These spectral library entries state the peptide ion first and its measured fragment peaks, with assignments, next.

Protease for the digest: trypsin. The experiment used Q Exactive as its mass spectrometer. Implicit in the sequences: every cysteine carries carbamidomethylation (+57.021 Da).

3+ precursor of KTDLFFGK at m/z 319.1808
101.106 2 a(1)
103.055 7
120.081 100 Imm-F
129.103 22 y(1)-H2O
130.087 11 y(1)-NH3
147.113 10 y(1)
169.098 1
186.124 6 y(2)-H2O
187.108 3 y(2)-NH3
197.165 2
199.109 1
201.124 1
204.135 25 y(2)
212.140 1 b(2)-H2O
231.151 1
267.149 2
281.197 2
283.141 2
299.172 2
301.151 1
327.167 1 b(3)-H2O
328.150 2 b(3)-NH3
345.178 6 b(3)
351.204 12 y(3)
353.198 1
430.267 4 a(4)
440.252 1 b(4)-H2O
458.262 3 b(4)
459.292 2
498.270 1 y(4)
Reliability: 99%